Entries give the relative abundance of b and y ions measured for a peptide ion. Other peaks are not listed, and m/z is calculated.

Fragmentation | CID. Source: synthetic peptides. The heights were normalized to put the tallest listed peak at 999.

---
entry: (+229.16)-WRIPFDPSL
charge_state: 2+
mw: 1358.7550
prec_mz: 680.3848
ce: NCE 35
peak_mz: [522.795, 1044.583, 316.187, 614.837, 465.282, 572.351]
rel_int: [999, 30, 20, 20, 10, 10]
annotation: ["b6++", "b6", "y3", "b8++", "b5++", "b2"]

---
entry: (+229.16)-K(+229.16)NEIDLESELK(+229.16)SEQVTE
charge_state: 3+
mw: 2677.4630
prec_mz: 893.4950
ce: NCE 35
peak_mz: [994.088, 1102.125, 830.514, 1166.154, 1215.688, 1049.568, 1620.853, 692.310, 1162.652, 1037.604, 1378.726, 587.428, 1058.625, 1291.694, 1300.751, 1629.910, 689.867, 943.598, 1171.709, 1507.769]
rel_int: [999, 777, 666, 611, 500, 389, 333, 278, 278, 222, 222, 166, 166, 111, 111, 111, 55, 55, 55, 55]
annotation: ["b11++", "b13++", "b3", "b14++", "b15++", "y7", "y12", "y6", "y8", "b12++", "y10", "b1", "b5", "y9", "b7", "b10", "y10++", "b4", "b6", "y11"]

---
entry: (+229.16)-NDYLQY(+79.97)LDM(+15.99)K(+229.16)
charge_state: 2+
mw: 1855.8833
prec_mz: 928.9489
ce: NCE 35
peak_mz: [459.240, 1334.587, 523.311, 1398.658, 735.387, 376.276, 622.303, 863.446, 1235.594, 1106.476, 994.452, 344.213, 1219.560, 751.422, 638.338, 1481.622, 1513.685, 1122.510, 497.730, 561.759, 699.833, 757.346]
rel_int: [999, 929, 450, 300, 270, 230, 190, 140, 140, 130, 100, 90, 90, 60, 50, 50, 50, 30, 20, 20, 20, 10]
annotation: ["b2", "b8", "y2", "y8", "b4", "y1", "b3", "b5", "y7", "b6", "y5", "b1", "b7", "y4", "y3", "b9", "y9", "y6", "y5++", "y6++", "y8++", "y9++"]

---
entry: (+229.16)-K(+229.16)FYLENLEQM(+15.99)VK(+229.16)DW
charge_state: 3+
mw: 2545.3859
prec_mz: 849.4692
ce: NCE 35
peak_mz: [748.432, 627.368, 812.461, 776.450, 683.910, 677.382, 885.979, 570.347, 935.513, 1051.544, 923.486, 1180.587, 449.284, 734.497, 1139.687, 505.826, 1495.856, 1010.644, 1253.729, 1366.813, 587.428, 897.560, 367.752, 1114.142, 1293.671, 1407.714]
rel_int: [999, 709, 677, 612, 580, 548, 548, 515, 419, 258, 226, 226, 193, 193, 161, 129, 129, 97, 97, 97, 64, 64, 32, 32, 32, 32]
annotation: ["b8++", "b6++", "b9++", "y4", "b7++", "y3", "b10++", "b5++", "b11++", "y6", "y5", "y7", "b3++", "b2", "b5", "b4++", "b8", "b4", "b6", "b7", "b1", "b3", "b2++", "b12++", "y8", "y9"]

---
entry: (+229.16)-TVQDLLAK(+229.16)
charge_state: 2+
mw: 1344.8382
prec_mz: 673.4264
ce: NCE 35
peak_mz: [376.276, 447.313, 899.540, 558.345, 970.577, 430.286, 916.567, 331.218, 560.397, 786.456, 788.508, 1015.635, 458.787]
rel_int: [999, 919, 649, 579, 519, 509, 490, 460, 450, 410, 390, 340, 20]
annotation: ["y1", "y2", "b6", "b3", "b7", "b2", "y6", "b1", "y3", "b5", "y5", "y7", "y6++"]

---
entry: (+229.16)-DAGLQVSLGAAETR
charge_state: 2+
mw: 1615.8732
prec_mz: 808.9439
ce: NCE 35
peak_mz: [714.398, 473.256, 345.197, 1272.691, 1341.721, 276.167, 586.340, 1031.548, 903.489, 1144.632, 900.499, 1201.654, 416.234, 604.305, 1013.583, 1141.641, 1212.679, 1070.604, 717.389, 813.467, 636.849, 1442.769, 547.283, 572.820, 476.246, 804.421, 405.209, 359.198]
rel_int: [999, 972, 653, 613, 533, 453, 453, 426, 413, 400, 320, 306, 266, 266, 226, 226, 186, 160, 146, 133, 107, 107, 93, 80, 53, 40, 27, 13]
annotation: ["b5", "b3", "b1", "y13", "b12", "y2", "b4", "y10", "y9", "y11", "b7", "y12", "b2", "y6", "b8", "b10", "b11", "b9", "y7", "b6", "y13++", "b13", "y5", "y11++", "y4", "y8", "y3", "y7++"]